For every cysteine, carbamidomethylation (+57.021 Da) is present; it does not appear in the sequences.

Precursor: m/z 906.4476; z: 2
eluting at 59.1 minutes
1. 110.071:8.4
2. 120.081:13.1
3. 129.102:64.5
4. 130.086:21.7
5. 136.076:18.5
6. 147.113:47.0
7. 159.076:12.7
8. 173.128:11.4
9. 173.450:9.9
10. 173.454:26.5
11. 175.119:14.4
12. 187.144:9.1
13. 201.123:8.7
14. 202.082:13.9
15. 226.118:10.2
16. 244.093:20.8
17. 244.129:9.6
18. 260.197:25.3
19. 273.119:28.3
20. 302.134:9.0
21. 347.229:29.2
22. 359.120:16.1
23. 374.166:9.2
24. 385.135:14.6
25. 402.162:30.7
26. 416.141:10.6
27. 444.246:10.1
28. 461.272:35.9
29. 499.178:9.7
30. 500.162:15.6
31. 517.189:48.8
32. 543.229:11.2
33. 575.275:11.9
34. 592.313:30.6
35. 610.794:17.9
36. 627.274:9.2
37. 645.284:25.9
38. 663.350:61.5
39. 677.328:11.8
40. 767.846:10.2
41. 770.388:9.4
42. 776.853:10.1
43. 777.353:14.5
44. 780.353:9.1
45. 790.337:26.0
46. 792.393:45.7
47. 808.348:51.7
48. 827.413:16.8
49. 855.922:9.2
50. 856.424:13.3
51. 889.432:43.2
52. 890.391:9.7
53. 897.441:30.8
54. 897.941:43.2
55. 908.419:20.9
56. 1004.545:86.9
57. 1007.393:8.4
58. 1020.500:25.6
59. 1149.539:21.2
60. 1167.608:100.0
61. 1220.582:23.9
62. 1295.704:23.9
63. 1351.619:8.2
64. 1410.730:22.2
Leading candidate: TGNEDKYVLEAMNSLK (99%)
Molecular formula: C77H126N20O28S
Precursor mass error: +1.9 ppm
Intensity explained: 87%
Organism: Sulfurospirillum multivorans
Peak assignments: y1 147.113; y2 260.197; y3 347.229; y4 461.272; y5 592.313; y6 663.350; y7 792.393; y9 1004.545; y10 1167.608; y11 1295.704; y12 1410.730; y13^2 770.388; y14^2 827.413; y15^2 855.922; b2 159.076; b3 273.119; b4 402.162; b5 517.189; b6 645.284; b7 808.348; b9 1020.500; b10 1149.539; b10^2 575.275; b11 1220.582; b11^2 610.794; b12 1351.619; b14^2 776.853; y1-H2O 129.102; y1-NH3 130.086; y4-NH3 444.246; b4-NH3 385.135; b5-H2O 499.178; b5-NH3 500.162; b6-H2O 627.274; b7-H2O 790.337; b8-NH3 890.391; b14-H2O^2 767.846; a4 374.166; a7 780.353; p-H2O^2 897.441; p-NH3^2 897.941; internal-SL-CO 173.128; internal-SL 201.123; internal-NS 202.082; internal-NE 244.093; internal-DK 244.129; internal-NED 359.120; internal-GNED 416.141; Imm-Y 136.076; b14^2 isotope 777.353; y15^2 isotope 856.424

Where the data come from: Species listed for the study: Sulfurospirillum multivorans and Sulfurospirillum cavolei NBRC 109482. Recorded for this sample: material: cells; extract: crude extract, short SDS gel cleanup. The peptides result from digestion with trypsin. MS/MS on Orbitrap Fusion, fragmentation by HCD.